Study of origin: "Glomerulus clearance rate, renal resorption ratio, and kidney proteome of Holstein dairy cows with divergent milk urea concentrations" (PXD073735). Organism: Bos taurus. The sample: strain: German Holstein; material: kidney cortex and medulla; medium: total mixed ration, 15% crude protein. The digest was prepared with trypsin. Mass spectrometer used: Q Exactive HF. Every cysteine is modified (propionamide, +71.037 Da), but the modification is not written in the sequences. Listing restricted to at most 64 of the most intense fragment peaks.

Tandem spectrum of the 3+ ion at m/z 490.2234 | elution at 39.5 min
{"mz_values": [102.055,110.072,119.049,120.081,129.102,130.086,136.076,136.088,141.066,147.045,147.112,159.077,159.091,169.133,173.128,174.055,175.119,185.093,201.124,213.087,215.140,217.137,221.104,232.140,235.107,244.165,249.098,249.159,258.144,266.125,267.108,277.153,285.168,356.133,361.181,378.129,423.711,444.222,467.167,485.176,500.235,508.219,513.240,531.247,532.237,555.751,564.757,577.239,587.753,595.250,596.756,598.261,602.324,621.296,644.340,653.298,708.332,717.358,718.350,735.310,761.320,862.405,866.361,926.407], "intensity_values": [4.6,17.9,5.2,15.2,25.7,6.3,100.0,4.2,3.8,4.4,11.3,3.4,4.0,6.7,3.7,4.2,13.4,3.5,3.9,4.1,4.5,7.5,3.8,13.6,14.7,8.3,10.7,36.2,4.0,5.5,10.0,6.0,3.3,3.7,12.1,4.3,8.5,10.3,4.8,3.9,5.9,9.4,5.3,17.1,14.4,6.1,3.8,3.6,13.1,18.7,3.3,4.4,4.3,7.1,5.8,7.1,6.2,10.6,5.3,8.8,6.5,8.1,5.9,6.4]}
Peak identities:
175.119  y1 +R
232.140  y2 +G
361.181  y3 +E
508.219  y4 +M(ox)
595.250  y5 +S
708.332  y6 +L
926.407  y7 +W(diox)
532.237  y8^2+ +H
596.756  y9^2+ +E
653.298  y10^2+ +L
277.153  b2 +YL
761.320  b5 +EHW(diox)
444.222  y4-CH4SO
577.239  y5-H2O
644.340  y6-CH4SO
862.405  y7-CH4SO
500.235  y8-CH4SO^2+
564.757  y9-CH4SO^2+
587.753  y9-H2O^2+
621.296  y10-CH4SO^2+
249.159  a2
173.128  internal LS-CO
201.124  internal LS
249.098  internal EH-H2O
267.108  internal EH
356.133  internal HW(diox)
467.167  internal EHW(diox)-H2O
485.176  internal EHW(diox)
598.261  internal LEHW(diox)
102.055  imm. E
110.072  imm. H
136.076  imm. Y
159.091  imm. W
Putative IDs:
1) YLEHW(diox)LSM(ox)EGR [high, 90%]
Molecular formula: C64H93N17O21S
Monoisotopic mass: 1467.6453 Da
Error: +2.1 ppm
Explained intensity: 63%
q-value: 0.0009
Protein match: Phosphoenolpyruvate carboxykinase [GTP], mitochondrial (PCK2, F1MDS3)
Protein positions: 511-521
Species: Bos taurus
Measured neutral mass: 1467.648 Da
Order not shown by the fragments: none